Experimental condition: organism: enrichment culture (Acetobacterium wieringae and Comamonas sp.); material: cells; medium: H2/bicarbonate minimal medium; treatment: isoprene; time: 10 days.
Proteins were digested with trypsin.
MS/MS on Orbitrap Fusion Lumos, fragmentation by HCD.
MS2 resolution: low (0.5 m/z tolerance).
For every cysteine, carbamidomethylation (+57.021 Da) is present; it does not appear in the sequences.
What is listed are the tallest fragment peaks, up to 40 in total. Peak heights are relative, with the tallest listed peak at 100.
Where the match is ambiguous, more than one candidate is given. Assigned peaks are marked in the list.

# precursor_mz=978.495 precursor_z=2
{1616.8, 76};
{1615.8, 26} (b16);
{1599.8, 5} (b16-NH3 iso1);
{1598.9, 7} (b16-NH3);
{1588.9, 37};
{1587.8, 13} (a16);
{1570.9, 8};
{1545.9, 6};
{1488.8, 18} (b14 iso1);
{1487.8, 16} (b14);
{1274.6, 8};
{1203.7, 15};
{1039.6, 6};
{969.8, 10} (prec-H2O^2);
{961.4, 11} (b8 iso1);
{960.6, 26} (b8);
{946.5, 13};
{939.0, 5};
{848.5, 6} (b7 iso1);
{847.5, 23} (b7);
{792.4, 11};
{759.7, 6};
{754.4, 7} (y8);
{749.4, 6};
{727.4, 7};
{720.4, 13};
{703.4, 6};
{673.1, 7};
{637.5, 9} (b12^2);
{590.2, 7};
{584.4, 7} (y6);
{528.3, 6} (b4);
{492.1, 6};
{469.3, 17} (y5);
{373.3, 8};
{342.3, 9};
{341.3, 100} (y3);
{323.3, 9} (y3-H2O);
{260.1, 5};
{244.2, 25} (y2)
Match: RLEEGFDIAGNAVDGAPPK (0.99)
PTMs: none
Elemental formula: C85H134N24O29
Calculated monoisotopic mass: 1954.9749 Da
Bonds covered: 9 of 18
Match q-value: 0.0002
Measured neutral mass: 1954.975 Da
Residues the ladder does not order: R1-E4, G5-D7, A9-N11, G15-A16, P18-K19